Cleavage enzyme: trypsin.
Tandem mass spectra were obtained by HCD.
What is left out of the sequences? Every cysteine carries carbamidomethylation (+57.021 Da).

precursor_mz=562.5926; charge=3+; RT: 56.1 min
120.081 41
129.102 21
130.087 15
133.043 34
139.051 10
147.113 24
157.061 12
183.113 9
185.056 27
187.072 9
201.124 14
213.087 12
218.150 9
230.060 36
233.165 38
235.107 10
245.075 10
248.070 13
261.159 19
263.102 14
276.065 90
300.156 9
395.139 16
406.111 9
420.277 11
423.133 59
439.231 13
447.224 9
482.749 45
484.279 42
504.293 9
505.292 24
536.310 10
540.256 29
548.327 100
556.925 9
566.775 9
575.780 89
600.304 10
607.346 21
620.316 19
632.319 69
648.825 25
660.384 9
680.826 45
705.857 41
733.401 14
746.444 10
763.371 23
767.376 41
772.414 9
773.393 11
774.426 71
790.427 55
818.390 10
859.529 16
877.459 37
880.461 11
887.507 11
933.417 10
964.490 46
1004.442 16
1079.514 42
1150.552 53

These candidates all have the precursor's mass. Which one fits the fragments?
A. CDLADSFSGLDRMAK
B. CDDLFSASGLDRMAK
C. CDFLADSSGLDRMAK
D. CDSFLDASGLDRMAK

C = CDFLADSSGLDRMAK.

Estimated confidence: secure
What each peak is: 120.081 Imm-F; 129.102 y1-H2O; 130.087 y1-NH3; 133.043 a1; 147.113 y1; 187.072 AD internal; 201.124 y2-NH3; 218.150 y2; 233.165 FL-CO internal; 235.107 DF-CO internal; 248.070 a2; 261.159 FL internal; 263.102 DF internal; 276.065 b2; 300.156 LAD internal; 395.139 a3; 423.133 b3; 439.231 y8++; 447.224 DFLA internal; 482.749 y9++; 505.292 y4; 540.256 y10++; 566.775 y11-H2O++; 575.780 y11++; 620.316 y5; 632.319 y12++; 705.857 y13++; 733.401 y6; 763.371 y14++; 772.414 y7-H2O; 773.393 y7-NH3; 790.427 y7; 877.459 y8; 964.490 y9; 1079.514 y10; 1150.552 y11